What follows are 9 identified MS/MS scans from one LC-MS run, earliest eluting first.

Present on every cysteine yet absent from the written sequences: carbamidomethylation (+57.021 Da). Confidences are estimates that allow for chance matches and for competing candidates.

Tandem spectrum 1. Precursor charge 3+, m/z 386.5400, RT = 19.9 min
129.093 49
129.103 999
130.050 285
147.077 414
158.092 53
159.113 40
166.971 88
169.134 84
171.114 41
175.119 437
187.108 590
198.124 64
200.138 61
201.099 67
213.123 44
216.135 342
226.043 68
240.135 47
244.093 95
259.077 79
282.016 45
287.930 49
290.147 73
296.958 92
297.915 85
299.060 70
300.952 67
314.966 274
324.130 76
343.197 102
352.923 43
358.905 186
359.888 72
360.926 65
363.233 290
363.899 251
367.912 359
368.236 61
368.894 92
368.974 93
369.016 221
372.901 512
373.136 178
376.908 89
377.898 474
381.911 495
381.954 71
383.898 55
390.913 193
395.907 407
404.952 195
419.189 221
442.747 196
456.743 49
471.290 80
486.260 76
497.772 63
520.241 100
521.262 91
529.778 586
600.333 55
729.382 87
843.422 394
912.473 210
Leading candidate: VSKNEEKPVQ - 90%
Monoisotopic mass: 1156.6088 Da
Bond coverage: 9 of 9
Interpreted peaks: 130.050 y1-17, 147.077 y1, 159.113 a2, 187.108 b2, 343.197 y3, 373.136 internal NEE, 456.743 b8^2, 471.290 y4, 486.260 y8^2, 497.772 b9-17^2, 521.262 y9-17^2, 529.778 y9^2, 600.333 y5, 729.382 y6, 843.422 y7, 912.473 b8

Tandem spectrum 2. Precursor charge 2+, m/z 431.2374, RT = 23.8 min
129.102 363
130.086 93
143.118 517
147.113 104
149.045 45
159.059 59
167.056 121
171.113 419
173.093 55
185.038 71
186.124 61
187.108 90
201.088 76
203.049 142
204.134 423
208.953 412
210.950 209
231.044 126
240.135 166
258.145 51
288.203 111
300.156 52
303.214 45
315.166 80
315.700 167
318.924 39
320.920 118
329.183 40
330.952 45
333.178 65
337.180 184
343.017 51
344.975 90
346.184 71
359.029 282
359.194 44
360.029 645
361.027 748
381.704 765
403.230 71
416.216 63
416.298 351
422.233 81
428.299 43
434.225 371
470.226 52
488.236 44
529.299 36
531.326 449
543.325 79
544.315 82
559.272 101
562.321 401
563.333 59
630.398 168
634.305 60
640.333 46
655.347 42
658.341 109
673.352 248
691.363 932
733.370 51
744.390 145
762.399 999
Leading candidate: VAEKTEGK - 99%
Monoisotopic mass: 860.4603 Da
Bond coverage: 7 of 7
Interpreted peaks: 129.102 y1-18, 130.086 y1-17, 143.118 a2, 147.113 y1, 171.113 b2, 173.093 internal AE-28, 186.124 y2-18, 187.108 y2-17, 201.088 internal AE, 204.134 y2, 240.135 internal EK-18, 258.145 internal EK, 300.156 b3, 315.166 y3-18, 329.183 internal AEK, 333.178 y3, 337.180 y6-18^2, 346.184 y6^2, 359.194 internal EKT, 381.704 y7^2, 416.216 y4-18, 422.233 parent-18^2, 434.225 y4, 488.236 internal EKTE, 529.299 b5, 544.315 y5-18, 562.321 y5, 640.333 b6-18, 658.341 b6, 673.352 y6-18, 691.363 y6, 744.390 y7-18, 762.399 y7

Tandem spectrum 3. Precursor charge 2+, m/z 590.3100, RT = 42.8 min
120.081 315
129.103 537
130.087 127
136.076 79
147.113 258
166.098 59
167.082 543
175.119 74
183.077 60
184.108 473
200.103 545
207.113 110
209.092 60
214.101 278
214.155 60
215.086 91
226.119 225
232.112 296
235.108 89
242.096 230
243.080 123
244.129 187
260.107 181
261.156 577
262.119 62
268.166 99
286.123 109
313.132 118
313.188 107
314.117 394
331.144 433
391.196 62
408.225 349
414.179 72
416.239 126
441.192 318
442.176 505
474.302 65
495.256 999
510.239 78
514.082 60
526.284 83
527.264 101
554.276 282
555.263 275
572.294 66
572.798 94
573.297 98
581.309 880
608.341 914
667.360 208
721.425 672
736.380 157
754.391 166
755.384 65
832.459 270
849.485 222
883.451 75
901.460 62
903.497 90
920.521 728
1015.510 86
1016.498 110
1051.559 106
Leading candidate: QMAQILSFNK - 90%
Monoisotopic mass: 1178.6118 Da
Bond coverage: 9 of 9
Interpreted peaks: 120.081 imm. F, 129.103 y1-18, 130.087 y1-17, 147.113 y1, 200.103 internal AQ, 207.113 internal SF-28, 232.112 a2, 235.108 internal SF, 242.096 b2-18, 243.080 b2-17, 244.129 y2-17, 260.107 b2, 261.156 y2, 262.119 internal FN, 313.132 b3-18, 313.188 internal AQI, 314.117 b3-17, 331.144 b3, 391.196 y3-17, 408.225 y3, 416.239 y7-18^2, 441.192 b4-18, 442.176 b4-17, 495.256 y4, 526.284 y9^2, 554.276 b5-18, 555.263 b5-17, 581.309 parent-18^2, 608.341 y5, 667.360 b6-18, 721.425 y6, 754.391 b7-18, 832.459 y7-17, 849.485 y7, 901.460 b8-18, 903.497 y8-17, 920.521 y8, 1015.510 b9-18, 1051.559 y9

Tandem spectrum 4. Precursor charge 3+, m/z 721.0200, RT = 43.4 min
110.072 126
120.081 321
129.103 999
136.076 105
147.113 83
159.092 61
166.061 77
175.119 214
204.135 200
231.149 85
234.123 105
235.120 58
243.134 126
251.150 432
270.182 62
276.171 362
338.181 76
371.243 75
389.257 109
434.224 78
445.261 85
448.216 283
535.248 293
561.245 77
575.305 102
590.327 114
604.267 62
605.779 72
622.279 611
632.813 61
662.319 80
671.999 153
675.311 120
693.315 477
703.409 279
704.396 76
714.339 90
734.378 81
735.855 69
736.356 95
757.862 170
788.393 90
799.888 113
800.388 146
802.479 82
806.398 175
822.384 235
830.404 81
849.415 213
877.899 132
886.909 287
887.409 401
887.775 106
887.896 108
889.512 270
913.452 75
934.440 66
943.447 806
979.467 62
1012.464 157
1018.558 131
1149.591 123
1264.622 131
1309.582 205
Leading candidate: FKLEESYDMESVLRNLGM - 90%
Monoisotopic mass: 2160.0231 Da
Bond coverage: 12 of 17
Interpreted peaks: 120.081 imm. F, 136.076 imm. Y, 276.171 b2, 371.243 b3-18, 389.257 b3, 445.261 y8^2, 575.305 y10^2, 632.813 y11^2, 671.999 y17^3, 703.409 y6, 714.339 y12^2, 734.378 b6, 757.862 y13^2, 802.479 y7, 822.384 y14^2, 877.899 y15-18^2, 886.909 y15^2, 887.409 y15^2 M+1, 889.512 y8, 934.440 y16-18^2, 943.447 y16^2, 1012.464 b8, 1018.558 y9, 1149.591 y10, 1264.622 y11

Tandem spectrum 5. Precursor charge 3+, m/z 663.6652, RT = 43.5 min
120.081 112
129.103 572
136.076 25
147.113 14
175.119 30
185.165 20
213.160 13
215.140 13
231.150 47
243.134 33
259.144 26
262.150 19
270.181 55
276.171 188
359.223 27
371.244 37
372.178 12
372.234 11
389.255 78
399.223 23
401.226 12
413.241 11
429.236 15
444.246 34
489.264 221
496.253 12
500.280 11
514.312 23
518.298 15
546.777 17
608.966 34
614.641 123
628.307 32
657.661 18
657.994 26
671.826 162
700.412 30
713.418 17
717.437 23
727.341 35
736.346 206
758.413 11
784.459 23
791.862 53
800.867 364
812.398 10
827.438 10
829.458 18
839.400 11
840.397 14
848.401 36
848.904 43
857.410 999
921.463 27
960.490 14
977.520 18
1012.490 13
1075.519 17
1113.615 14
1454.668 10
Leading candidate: FKLEESYDM[+15.9949]ESVLRNL - 90%
Monoisotopic mass: 1987.9561 Da
Bond coverage: 8 of 15
Interpreted peaks: 120.081 imm. F, 136.076 imm. Y, 185.165 internal VL-28, 213.160 internal VL, 215.140 internal LE-28, 243.134 internal LE, 259.144 b2-17, 276.171 b2, 371.244 b3-18, 372.178 internal LEE, 372.234 b3-17, 389.255 b3, 429.236 internal ESVL, 489.264 y8^2, 500.280 b4-18, 518.298 b4, 546.777 y9^2, 614.641 y15^3, 628.307 y10^2, 657.661 parent-18^3, 657.994 parent-17^3, 671.826 y11^2, 727.341 y12-18^2, 736.346 y12^2, 791.862 y13-18^2, 800.867 y13^2, 848.401 y14-18^2, 848.904 y14-17^2, 857.410 y14^2, 921.463 y15^2, 960.490 y8-17, 977.520 y8, 1012.490 b8, 1075.519 y9-17, 1454.668 y12-17

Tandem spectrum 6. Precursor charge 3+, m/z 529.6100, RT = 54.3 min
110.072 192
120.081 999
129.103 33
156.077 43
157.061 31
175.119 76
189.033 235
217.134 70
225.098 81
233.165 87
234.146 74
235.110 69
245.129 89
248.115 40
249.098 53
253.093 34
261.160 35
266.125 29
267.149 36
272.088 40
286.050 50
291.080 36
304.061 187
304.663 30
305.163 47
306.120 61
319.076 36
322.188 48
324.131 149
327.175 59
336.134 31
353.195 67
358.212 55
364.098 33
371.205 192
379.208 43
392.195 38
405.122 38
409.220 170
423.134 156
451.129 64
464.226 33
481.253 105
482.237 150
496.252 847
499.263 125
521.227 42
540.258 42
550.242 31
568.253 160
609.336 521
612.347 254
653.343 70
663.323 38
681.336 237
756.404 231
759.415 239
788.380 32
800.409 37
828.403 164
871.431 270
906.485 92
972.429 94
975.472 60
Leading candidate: ADHPFLFFIQHSK - 99%
Monoisotopic mass: 1585.8041 Da
Bond coverage: 8 of 12
Interpreted peaks: 110.072 imm. H, 120.081 imm. F, 129.103 y1-18, 217.134 internal PF-28, 225.098 internal HS, 233.165 internal FL-28, 234.146 y2, 245.129 internal PF, 253.093 internal DH, 261.160 internal FL, 266.125 internal QH, 306.120 b3-18, 324.131 b3, 353.195 y3-18, 358.212 internal PFL, 371.205 y3, 379.208 internal IQH, 481.253 y4-18, 482.237 y4-17, 499.263 y4, 540.258 a5, 550.242 b5-18, 568.253 b5, 612.347 y5, 653.343 a6, 663.323 b6-18, 681.336 b6, 759.415 y6, 800.409 a7, 828.403 b7, 906.485 y7, 975.472 b8

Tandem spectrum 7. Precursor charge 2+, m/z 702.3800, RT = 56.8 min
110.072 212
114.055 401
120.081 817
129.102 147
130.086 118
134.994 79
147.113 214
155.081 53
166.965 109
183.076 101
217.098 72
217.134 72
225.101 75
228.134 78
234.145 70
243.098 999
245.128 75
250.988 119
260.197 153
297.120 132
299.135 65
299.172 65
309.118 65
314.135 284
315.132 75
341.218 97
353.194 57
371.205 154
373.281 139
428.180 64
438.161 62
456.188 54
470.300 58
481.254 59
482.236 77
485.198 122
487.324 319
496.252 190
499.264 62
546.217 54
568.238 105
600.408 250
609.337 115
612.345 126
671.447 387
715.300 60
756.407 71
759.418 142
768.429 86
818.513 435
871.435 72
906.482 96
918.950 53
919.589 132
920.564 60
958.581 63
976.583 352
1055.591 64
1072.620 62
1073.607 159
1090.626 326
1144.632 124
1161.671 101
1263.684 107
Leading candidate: [+42.0106]-AEANGTFALNLLK - 99%
Monoisotopic mass: 1402.7456 Da
Bond coverage: 12 of 12
Interpreted peaks: 114.055 b1, 120.081 imm. F, 129.102 y1-18, 130.086 y1-17, 147.113 y1, 228.134 internal LN, 243.098 b2, 260.197 y2, 297.120 internal EAN-18, 299.172 internal ALN, 314.135 b3, 315.132 internal EAN, 341.218 internal LNL, 373.281 y3, 428.180 b4, 470.300 y4-17, 485.198 b5, 487.324 y4, 568.238 b6-18, 600.408 y5, 671.447 y6, 715.300 b7-18, 818.513 y7, 958.581 y9-18, 976.583 y9, 1072.620 y10-18, 1073.607 y10-17, 1090.626 y10, 1144.632 y11-17, 1161.671 y11
Probable co-eluting peptide: HPFLFFIQHSK (2+), giving 234.145 y2, 371.205 y3, 499.264 y4, 612.345 y5, 759.418 y6, 906.482 y7, 1263.684 y10

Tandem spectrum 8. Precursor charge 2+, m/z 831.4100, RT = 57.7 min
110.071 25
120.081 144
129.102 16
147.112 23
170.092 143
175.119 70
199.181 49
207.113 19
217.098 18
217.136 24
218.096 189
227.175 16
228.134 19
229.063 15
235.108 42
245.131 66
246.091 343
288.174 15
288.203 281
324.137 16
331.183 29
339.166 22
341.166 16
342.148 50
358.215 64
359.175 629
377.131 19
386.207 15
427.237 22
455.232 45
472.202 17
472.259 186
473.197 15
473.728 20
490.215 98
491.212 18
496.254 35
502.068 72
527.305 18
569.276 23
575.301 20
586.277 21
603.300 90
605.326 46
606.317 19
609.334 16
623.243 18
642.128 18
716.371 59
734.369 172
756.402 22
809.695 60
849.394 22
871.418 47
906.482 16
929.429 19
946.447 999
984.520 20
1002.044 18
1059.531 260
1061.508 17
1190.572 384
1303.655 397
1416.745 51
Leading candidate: NMIIMLPDETTDLR - 90%
Monoisotopic mass: 1660.8164 Da
Bond coverage: 10 of 13
Interpreted peaks: 175.119 y1, 199.181 internal II-28, 217.136 internal MI-28, 218.096 a2, 227.175 internal II, 229.063 b2-17, 245.131 internal MI, 246.091 b2, 288.203 y2, 331.183 a3, 341.166 b3-18, 342.148 b3-17, 358.215 internal MII, 359.175 b3, 386.207 y3-17, 455.232 b4-17, 472.259 b4, 473.728 y8^2, 575.301 a5, 586.277 b5-17, 603.300 b5, 605.326 y5, 734.369 y6, 849.394 y7, 929.429 y8-17, 946.447 y8, 1059.531 y9, 1190.572 y10, 1303.655 y11, 1416.745 y12

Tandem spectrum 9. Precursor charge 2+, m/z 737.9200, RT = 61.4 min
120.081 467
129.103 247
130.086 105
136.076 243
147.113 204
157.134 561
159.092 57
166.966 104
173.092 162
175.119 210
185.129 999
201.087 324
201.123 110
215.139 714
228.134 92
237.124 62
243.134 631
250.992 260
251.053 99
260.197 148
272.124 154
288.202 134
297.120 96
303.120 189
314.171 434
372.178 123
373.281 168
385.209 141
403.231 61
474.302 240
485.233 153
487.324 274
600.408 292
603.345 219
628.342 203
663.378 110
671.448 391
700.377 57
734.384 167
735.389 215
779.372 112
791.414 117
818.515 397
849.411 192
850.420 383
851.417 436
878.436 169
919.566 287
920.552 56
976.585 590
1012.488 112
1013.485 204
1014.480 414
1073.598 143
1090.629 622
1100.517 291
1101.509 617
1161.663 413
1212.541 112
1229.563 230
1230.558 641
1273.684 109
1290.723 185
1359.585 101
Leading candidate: LAEANGTFALNLLK - 99%
Monoisotopic mass: 1473.8191 Da
Bond coverage: 12 of 13
Interpreted peaks: 120.081 imm. F, 129.103 y1-18, 130.086 y1-17, 147.113 y1, 157.134 a2, 173.092 internal AE-28, 185.129 b2, 201.087 internal AE, 228.134 internal LN, 260.197 y2, 272.124 internal AEA, 314.171 b3, 373.281 y3, 385.209 b4, 487.324 y4, 600.408 y5, 671.448 y6, 818.515 y7, 919.566 y8, 976.585 y9, 1073.598 y10-17, 1090.629 y10, 1161.663 y11, 1273.684 y12-17

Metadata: The biological source of the sample is Homo sapiens. The peptide ions were fragmented by HCD.